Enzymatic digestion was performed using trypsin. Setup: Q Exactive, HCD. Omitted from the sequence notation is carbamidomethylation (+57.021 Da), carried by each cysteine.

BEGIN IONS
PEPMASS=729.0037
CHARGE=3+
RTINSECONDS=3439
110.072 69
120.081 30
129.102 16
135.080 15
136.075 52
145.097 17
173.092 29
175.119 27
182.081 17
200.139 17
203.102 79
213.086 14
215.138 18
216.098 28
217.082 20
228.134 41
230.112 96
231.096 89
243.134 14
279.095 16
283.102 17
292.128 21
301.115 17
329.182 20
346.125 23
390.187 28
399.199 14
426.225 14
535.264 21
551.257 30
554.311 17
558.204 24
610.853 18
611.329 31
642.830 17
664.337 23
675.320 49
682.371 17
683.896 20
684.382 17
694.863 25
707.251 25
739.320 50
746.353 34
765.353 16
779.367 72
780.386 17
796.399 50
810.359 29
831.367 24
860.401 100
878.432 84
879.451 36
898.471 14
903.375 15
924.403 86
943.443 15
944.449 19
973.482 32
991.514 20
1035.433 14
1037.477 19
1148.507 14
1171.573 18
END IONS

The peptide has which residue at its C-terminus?
It is arginine (R).

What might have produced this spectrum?
* TESEEMLTNLLNAGM(ox)NVM(ox)R 99%

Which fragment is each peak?
y1+ 175.119; y4+ 535.264; y6+ 739.320; y7+ 810.359; y8+ 924.403; y9+ 1037.477; b2+ 231.096; b6+ 707.251; b9+ 1035.433; b10+ 1148.507; y6-CH4SO+ 675.320; y8-CH4SO+ 860.401; y9-CH4SO+ 973.482; y14-H2O++ 796.399; b2-H2O+ 213.086; b5-H2O+ 558.204; b8-H2O+ 903.375; a2+ 203.102; internal LTN 329.182; internal ESE 346.125

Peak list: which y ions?
y1, y4, y6, y7, y8 and y9.

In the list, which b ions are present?
b2, b6, b9 and b10.

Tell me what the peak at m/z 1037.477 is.
Assignment for m/z 1037.477: y9+, i.e. the last 9 residues (LNAGMNVMR), charge 1+.